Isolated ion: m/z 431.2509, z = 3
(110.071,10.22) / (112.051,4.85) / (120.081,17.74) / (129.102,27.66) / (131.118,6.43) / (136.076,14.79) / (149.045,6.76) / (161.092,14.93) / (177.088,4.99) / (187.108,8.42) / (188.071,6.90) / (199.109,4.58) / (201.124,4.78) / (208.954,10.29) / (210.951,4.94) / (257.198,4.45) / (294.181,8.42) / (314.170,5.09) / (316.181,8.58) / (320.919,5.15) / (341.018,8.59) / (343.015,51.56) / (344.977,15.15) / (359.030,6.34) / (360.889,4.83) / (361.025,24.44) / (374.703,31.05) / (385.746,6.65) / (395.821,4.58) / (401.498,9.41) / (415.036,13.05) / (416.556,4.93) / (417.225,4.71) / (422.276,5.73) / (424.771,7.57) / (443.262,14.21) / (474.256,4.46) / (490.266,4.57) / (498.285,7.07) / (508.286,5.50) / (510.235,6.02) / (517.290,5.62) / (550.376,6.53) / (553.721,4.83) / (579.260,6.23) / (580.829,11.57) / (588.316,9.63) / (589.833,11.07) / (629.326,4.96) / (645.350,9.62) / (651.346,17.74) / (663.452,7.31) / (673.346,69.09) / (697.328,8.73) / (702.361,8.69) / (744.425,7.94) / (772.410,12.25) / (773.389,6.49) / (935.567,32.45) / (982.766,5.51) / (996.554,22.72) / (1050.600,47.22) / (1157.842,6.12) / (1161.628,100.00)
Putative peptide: IQDSGQIKKKF (confidence 99%)
Formula: C58H98N16O17 | Calculated monoisotopic mass: 1290.7296 Da | Error: +1.0 ppm | Explained intensity: 31% | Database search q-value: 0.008 | Taxon: Homo sapiens
Identified fragments:
294.181  y2+ +KF
422.276  y3+ +K
550.376  y4+ +K
663.452  y5+ +I
424.771  y7++ +GQ
935.567  y8+ +S
1050.600  y9+ +D
589.833  y10++ +Q
517.290  y9-NH3++
1161.628  y10-NH3+
580.829  y10-H2O++
120.081  F immonium

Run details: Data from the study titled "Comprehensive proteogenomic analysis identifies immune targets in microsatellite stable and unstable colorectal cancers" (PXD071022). In terms of species, the sample is from Homo sapiens. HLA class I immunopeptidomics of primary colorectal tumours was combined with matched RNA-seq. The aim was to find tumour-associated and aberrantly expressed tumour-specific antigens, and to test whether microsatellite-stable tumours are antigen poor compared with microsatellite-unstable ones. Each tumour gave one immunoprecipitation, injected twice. No protease was added before measurement. Analysis was carried out on Orbitrap Ascend.